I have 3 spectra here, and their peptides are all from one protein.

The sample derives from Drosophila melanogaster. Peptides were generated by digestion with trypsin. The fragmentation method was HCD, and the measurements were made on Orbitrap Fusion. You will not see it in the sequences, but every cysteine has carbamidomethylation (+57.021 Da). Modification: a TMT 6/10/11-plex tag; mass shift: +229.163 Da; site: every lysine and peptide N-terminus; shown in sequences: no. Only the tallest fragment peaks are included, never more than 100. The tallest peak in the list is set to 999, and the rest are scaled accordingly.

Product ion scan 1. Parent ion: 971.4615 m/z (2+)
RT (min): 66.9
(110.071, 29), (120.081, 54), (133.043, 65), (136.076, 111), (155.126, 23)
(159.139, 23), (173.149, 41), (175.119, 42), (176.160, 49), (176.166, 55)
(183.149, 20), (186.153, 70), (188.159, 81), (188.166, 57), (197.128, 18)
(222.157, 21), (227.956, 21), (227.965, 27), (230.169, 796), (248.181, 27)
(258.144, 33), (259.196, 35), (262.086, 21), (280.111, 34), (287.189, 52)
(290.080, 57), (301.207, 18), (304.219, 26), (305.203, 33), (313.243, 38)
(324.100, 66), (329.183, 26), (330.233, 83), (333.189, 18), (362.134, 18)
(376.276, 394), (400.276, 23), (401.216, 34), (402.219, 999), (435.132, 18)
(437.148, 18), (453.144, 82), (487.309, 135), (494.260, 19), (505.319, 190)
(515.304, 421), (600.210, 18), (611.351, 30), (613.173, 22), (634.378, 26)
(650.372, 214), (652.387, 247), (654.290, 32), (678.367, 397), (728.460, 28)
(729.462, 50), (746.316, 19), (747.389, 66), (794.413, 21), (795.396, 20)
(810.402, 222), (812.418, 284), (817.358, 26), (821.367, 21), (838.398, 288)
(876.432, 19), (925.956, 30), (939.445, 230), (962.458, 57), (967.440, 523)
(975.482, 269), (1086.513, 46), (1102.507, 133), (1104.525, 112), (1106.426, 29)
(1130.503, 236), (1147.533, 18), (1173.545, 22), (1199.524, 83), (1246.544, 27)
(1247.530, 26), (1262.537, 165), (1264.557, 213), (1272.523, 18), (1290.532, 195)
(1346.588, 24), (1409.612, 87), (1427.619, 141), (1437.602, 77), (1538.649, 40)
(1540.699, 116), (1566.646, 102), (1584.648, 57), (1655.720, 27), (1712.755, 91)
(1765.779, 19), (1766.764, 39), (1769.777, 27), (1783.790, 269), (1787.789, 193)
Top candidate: GDLYCEYCFEK - 99%
Fragment annotation: 120.081 [imm. F]; 133.043 [imm. C(cam)]; 136.076 [imm. Y]; 230.169 [tag ion]; 259.196 [a1]; 262.086 [internal CE-CO]; 287.189 [b1]; 290.080 [internal CE]; 324.100 [internal YC]; 376.276 [y1]; 402.219 [b2]; 435.132 [internal YCE-H2O]; 437.148 [internal CFE]; 453.144 [internal YCE]; 487.309 [a3]; 505.319 [y2]; 515.304 [b3]; 600.210 [internal EYCF]; 613.173 [internal CEYC]; 634.378 [y3-H2O]; 650.372 [a4]; 652.387 [y3]; 678.367 [b4]; 794.413 [y4-H2O]; 795.396 [y4-NH3]; 810.402 [a5]; 812.418 [y4]; 838.398 [b5]; 939.445 [a6]; 962.458 [precursor-H2O²⁺]; 967.440 [b6]; 975.482 [y5]; 1086.513 [y6-H2O]; 1102.507 [a7]; 1104.525 [y6]; 1130.503 [b7]; 1246.544 [y7-H2O]; 1247.530 [y7-NH3]; 1262.537 [a8]; 1264.557 [y7]; 1272.523 [b8-H2O]; 1290.532 [b8]; 1409.612 [y8-H2O]; 1427.619 [y8]; 1437.602 [b9]; 1538.649 [a10]; 1540.699 [y9]; 1566.646 [b10]; 1655.720 [y10]

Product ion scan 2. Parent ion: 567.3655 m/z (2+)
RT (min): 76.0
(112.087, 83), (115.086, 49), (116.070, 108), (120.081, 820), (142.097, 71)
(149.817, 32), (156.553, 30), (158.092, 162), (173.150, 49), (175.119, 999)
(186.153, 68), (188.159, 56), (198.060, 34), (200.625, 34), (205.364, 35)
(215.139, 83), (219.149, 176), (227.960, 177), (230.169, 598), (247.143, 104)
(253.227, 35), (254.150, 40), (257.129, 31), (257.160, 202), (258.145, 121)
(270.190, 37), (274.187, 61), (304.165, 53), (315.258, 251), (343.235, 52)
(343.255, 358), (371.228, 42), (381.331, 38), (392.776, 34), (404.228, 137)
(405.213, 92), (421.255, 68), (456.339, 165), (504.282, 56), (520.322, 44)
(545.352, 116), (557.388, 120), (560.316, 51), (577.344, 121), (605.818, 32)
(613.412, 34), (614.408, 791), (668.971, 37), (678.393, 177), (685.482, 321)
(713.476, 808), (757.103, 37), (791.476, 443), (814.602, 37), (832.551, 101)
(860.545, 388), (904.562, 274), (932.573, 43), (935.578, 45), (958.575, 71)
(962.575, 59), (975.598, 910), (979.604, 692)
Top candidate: LITGVFVR - 99%
Fragment annotation: 112.087 [imm. R-NH3]; 120.081 [imm. F]; 158.092 [y1-NH3]; 175.119 [y1]; 215.139 [internal IT]; 219.149 [internal VF-CO]; 230.169 [tag ion]; 247.143 [internal VF]; 257.160 [y2-NH3]; 258.145 [internal TGV]; 274.187 [y2]; 304.165 [internal GVF]; 315.258 [a1]; 343.255 [b1]; 371.228 [internal ITGV]; 404.228 [y3-NH3]; 405.213 [internal TGVF]; 421.255 [y3]; 456.339 [b2]; 520.322 [y4]; 557.388 [b3]; 560.316 [y5-NH3]; 577.344 [y5]; 614.408 [b4]; 678.393 [y6]; 685.482 [a5]; 713.476 [b5]; 791.476 [y7]; 832.551 [a6]; 860.545 [b6]

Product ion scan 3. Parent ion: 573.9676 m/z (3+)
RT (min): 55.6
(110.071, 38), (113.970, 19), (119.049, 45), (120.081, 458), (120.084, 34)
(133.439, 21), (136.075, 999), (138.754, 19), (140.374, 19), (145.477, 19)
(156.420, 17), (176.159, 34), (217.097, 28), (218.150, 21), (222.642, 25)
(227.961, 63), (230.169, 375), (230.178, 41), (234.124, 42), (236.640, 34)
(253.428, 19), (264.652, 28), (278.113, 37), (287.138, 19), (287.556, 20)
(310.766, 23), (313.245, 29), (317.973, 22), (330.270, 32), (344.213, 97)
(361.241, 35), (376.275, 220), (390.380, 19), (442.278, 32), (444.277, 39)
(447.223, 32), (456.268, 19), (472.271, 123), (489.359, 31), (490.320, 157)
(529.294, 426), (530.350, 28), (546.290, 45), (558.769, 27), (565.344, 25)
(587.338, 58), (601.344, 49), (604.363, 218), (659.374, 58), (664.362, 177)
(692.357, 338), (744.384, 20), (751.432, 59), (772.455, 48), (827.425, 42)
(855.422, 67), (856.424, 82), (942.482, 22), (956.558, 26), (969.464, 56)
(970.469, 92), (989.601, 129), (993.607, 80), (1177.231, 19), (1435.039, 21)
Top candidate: NQGYYNFNNK - 99%
Fragment annotation: 120.081 [imm. F]; 136.075 [imm. Y]; 230.169 [tag ion]; 278.113 [internal YN]; 344.213 [b1]; 376.275 [y1]; 444.277 [a2]; 472.271 [b2]; 490.320 [y2]; 529.294 [b3]; 587.338 [y3-NH3]; 604.363 [y3]; 664.362 [a4]; 692.357 [b4]; 751.432 [y4]; 827.425 [a5]; 855.422 [b5]; 969.464 [b6]

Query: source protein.
PDZ and LIM domain protein Zasp (Zasp52, A1ZA47).